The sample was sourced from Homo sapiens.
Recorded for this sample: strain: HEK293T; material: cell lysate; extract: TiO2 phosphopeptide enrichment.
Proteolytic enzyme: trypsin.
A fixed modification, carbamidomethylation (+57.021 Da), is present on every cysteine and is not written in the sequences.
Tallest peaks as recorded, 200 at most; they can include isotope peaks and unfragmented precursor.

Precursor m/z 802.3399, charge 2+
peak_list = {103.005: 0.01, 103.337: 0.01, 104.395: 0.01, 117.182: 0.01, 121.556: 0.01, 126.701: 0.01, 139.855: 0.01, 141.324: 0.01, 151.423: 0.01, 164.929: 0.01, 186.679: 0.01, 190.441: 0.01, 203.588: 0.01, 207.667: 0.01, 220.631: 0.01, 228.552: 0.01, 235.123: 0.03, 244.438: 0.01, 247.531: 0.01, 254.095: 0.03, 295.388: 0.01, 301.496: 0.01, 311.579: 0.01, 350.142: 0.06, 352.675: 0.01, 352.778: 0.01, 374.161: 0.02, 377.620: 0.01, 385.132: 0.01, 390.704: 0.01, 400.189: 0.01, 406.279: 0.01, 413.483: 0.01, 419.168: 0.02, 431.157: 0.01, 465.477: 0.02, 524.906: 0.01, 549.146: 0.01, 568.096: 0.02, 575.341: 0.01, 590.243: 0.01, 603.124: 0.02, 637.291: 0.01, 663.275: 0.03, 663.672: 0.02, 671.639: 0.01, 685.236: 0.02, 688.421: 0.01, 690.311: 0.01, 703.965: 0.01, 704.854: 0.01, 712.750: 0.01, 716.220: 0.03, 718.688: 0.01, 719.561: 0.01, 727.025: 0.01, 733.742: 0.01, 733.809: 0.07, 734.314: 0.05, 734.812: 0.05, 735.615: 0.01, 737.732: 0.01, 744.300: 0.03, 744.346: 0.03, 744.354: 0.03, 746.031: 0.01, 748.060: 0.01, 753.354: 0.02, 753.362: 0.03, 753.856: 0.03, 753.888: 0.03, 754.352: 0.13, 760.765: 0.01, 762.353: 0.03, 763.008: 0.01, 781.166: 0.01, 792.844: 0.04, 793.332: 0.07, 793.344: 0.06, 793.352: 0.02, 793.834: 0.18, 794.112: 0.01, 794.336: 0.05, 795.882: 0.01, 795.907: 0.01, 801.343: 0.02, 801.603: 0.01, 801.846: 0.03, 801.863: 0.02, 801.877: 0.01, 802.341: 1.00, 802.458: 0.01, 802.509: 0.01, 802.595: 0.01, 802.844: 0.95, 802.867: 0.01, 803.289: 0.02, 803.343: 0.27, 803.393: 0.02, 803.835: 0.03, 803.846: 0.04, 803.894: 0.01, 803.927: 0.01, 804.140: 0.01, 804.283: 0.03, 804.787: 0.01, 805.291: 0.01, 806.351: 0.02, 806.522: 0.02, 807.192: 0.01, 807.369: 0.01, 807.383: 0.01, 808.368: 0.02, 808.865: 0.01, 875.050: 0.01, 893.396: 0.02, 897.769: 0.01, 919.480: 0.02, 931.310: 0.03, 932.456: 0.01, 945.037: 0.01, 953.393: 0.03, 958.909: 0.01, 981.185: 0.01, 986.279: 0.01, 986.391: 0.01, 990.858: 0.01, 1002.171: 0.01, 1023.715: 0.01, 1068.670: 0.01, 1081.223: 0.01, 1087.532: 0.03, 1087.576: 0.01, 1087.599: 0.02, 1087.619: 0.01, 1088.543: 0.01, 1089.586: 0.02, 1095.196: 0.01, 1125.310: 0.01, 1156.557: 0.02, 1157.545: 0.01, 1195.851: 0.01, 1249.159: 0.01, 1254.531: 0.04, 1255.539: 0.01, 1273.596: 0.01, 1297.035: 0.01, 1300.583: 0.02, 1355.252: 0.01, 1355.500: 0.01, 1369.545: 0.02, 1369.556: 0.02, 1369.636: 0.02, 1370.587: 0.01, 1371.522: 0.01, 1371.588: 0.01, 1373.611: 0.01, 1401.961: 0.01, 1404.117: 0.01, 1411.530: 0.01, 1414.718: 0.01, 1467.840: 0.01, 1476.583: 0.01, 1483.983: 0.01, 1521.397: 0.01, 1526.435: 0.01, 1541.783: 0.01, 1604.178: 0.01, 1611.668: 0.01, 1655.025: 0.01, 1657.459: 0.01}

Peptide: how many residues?
Residue count: 12.

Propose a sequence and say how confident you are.
HPDS[Phospho]PALLY[Phospho]QFR - 99%

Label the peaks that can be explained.
y5 at 806.351; y8 at 1087.532; y9 at 1254.531; y10 at 1369.556; y11++ at 733.809; b3 at 350.142; b6 at 685.236; y9-H3PO4 at 1156.557; b4-H3PO4 at 419.168; b8-H2O at 893.396; b11-H2O at 1411.530; precursor-H3PO4++ at 753.354; precursor-H2O++ at 793.332; precursor-NH3++ at 793.834; precursor++ at 802.341; y11++ isotope at 734.314; y11++ 2nd isotope at 734.812; precursor-H3PO4++ isotope at 753.856; precursor-NH3++ isotope at 794.336; y9 isotope at 1255.539

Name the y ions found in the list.
y5, y8, y9, y10 and y11.

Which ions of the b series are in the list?
b3 and b6.

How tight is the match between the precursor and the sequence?
The calculated m/z comes out at 802.3389, for an error of +1.2 ppm.

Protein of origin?
Actin-related protein 8 (ACTR8, Q9H981), residues 369 to 380.